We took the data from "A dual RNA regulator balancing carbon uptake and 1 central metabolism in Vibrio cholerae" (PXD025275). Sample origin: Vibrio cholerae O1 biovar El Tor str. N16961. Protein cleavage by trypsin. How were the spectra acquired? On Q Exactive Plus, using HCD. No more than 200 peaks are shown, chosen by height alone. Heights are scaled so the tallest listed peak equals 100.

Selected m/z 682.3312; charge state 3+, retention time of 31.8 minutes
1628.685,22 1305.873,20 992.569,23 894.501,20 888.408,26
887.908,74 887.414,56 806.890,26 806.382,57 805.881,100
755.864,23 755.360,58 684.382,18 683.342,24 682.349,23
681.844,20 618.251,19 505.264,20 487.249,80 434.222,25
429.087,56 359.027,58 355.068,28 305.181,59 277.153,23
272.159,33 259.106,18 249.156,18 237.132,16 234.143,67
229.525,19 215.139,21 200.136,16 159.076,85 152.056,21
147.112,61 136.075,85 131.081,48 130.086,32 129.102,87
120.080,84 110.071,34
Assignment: SAIYTFSEDQREIAEASK (almost certain, 99%)
PTMs: none | Formula: C88H137N23O33 | Mass error: -1.5 ppm | Residues whose order the peaks leave open: S1-A2, F6-I13
Peak annotations: imm. F at 120.080; y1-H2O at 129.102; y1-NH3 at 130.086; a2 at 131.081; imm. Y at 136.075; y1 at 147.112; b2 at 159.076; y2 at 234.143; int(IY-CO) at 249.156; b3 at 272.159; int(IY) at 277.153; y3 at 305.181; y4 at 434.222; y5-H2O at 487.249; y5 at 505.264; y13++ at 755.360; y13++ isotope at 755.864; y14++ at 805.881; y14++ isotope at 806.382; y14++ 2nd isotope at 806.890; y15++ at 887.414; y15++ isotope at 887.908; y15++ 2nd isotope at 888.408